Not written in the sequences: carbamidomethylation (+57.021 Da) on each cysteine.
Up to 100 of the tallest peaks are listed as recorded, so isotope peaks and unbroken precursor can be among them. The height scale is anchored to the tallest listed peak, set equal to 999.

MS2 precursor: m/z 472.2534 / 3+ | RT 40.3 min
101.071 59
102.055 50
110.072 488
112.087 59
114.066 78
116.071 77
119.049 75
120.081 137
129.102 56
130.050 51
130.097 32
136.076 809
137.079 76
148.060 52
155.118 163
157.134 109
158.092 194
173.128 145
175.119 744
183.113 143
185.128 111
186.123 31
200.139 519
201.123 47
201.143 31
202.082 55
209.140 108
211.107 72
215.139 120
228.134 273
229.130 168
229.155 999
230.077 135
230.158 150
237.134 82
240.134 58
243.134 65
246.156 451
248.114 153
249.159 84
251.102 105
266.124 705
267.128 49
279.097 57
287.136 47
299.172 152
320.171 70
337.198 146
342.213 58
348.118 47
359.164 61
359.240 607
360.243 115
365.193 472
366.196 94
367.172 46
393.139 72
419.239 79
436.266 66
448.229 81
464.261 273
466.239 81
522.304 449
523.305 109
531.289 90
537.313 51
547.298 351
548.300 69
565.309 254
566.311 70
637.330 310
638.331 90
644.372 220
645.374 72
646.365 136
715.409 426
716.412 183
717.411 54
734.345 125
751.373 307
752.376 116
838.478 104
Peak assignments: 175.12 y1 +R, 246.16 y2 +A, 359.24 y3 +L, 522.30 y4 +Y, 637.33 y5 +D, 751.37 y6 +N, 266.12 b3 +GAH, 365.19 b4 +V, 464.26 b5 +V, 565.31 b6 +T, 158.09 y1-NH3, 229.13 y2-NH3, 342.21 y3-NH3, 734.35 y6-NH3, 248.11 b3-H2O, 547.30 b6-H2O, 646.37 b7-H2O, 101.07 a2, 337.20 a4, 436.27 a5, 537.31 a6, 157.13 int(LA-CO), 173.13 int(VT-CO), 183.11 int(VT-H2O), 185.13 int(LA), 201.12 int(VT), 202.08 int(ND-CO), 209.14 int(HV-CO), 230.08 int(ND), 237.13 int(HV), 251.10 int(DY-CO), 279.10 int(DY), 393.14 int(NDY), 110.07 imm H, 112.09 imm R-NH3, 136.08 imm Y, 137.08 imm Y 13C, 267.13 b3 13C, 360.24 y3 13C, 366.20 b4 13C, 523.31 y4 13C, 548.30 b6-H2O 13C, 566.31 b6 13C, 638.33 y5 13C, 752.38 y6 13C
Proposed peptide: GAHVVTVNDYLAR (firm, 99%)
Elemental formula: C62H99N19O19 | Explained intensity: 65% | Backbone bonds with an ion: 10 of 12 | Taxon: Synechococcus elongatus | Neutral mass: 1413.738 Da | Residues the ladder does not order: G1-H3

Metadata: Sample source (organism): Synechococcus elongatus PCC 7942 = FACHB-805. Conditions of this sample: strain: PCC 7942; material: isolated thylakoid membranes; genotype: wild type; medium: BG11; treatment: growth light (40 µmol photons m-2 s-1); time: 14 days. Digestion enzyme: trypsin. The experiment used Q Exactive as its mass spectrometer.